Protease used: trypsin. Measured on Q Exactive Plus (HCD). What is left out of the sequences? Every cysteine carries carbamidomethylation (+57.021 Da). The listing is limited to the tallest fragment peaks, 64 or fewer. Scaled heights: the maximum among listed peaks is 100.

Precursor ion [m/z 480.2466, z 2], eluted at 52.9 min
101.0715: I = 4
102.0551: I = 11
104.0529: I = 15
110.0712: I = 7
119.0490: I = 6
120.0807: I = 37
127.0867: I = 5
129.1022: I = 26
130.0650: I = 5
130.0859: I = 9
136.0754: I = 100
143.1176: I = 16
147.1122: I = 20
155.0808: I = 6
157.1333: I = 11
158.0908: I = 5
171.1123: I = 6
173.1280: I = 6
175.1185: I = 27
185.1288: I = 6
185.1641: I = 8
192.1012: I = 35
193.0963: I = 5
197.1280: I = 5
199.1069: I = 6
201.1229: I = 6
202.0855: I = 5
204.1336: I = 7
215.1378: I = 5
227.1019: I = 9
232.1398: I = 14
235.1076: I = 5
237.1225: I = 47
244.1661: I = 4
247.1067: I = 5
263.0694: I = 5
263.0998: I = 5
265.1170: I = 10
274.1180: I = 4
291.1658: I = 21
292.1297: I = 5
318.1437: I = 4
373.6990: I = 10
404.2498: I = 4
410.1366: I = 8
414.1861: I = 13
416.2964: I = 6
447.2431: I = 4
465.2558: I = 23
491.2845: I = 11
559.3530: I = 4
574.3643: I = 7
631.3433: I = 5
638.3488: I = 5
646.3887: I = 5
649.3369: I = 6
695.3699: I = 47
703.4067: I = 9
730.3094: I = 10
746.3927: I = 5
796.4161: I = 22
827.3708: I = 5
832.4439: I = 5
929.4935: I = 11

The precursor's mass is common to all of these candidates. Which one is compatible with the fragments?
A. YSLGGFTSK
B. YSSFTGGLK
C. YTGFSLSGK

Answer C: YTGFSLSGK. Looking at matched b and y ions, we get 2 for A, 2 for B and 9 for C.

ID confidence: 0.99
Peak assignments:
mz,ion
120.0807,imm. F
129.1022,y1-H2O
130.0859,y1-NH3
136.0754,imm. Y
147.1122,y1
173.1280,internal SL-CO
201.1229,internal SL
204.1336,y2
235.1076,internal FS
237.1225,a2
247.1067,b2-H2O
265.1170,b2
274.1180,internal GFS-H2O
291.1658,y3
292.1297,internal GFS
404.2498,y4
491.2845,y5
638.3488,y6
695.3699,y7
796.4161,y8